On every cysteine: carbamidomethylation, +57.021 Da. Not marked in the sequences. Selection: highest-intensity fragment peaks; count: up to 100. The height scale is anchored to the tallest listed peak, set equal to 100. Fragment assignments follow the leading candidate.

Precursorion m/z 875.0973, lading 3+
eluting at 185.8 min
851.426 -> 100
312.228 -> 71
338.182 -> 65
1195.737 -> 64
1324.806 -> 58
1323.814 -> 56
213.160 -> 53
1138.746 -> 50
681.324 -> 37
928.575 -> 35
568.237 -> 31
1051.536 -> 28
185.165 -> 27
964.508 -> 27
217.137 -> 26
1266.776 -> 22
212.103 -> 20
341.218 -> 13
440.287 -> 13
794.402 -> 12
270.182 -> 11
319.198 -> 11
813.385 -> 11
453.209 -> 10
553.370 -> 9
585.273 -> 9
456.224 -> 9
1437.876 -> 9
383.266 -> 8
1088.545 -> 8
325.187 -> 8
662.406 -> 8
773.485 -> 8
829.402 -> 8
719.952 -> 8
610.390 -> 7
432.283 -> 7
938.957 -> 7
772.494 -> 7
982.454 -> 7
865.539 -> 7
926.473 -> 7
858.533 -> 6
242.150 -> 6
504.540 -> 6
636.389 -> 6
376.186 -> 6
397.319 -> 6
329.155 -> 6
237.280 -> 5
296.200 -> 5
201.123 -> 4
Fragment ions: 338.182 y2 +YR, 453.209 y3 +D, 568.237 y4 +D, 681.324 y5 +L, 794.402 y6 +L, 851.426 y7 +G, 964.508 y8 +L, 1051.536 y9 +S, 456.224 b4, 829.402 b7 +LME, 217.137 a2, 325.187 int(LPN), 585.273 int(PNLME)
Putative peptide: MLPNLMELDLSNNSSLGLLDDYR [90%]
Calculated mass: 2622.2669 Da | Precursor mass error: +1.2 ppm | Bond coverage: 10 of 22 | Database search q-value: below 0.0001 | Organism: Caenorhabditis elegans | Measured neutral mass: 2622.270 Da | Order not fixed by the main ion series: M1-N4, L5-E7, L8-S14, Y22-R23

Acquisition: The biological material was derived from Caenorhabditis elegans. Sample conditions: material: whole worms; extract: tryptic digest of worm lysate. The enzyme used for digestion was trypsin. The instrument used was Q Exactive.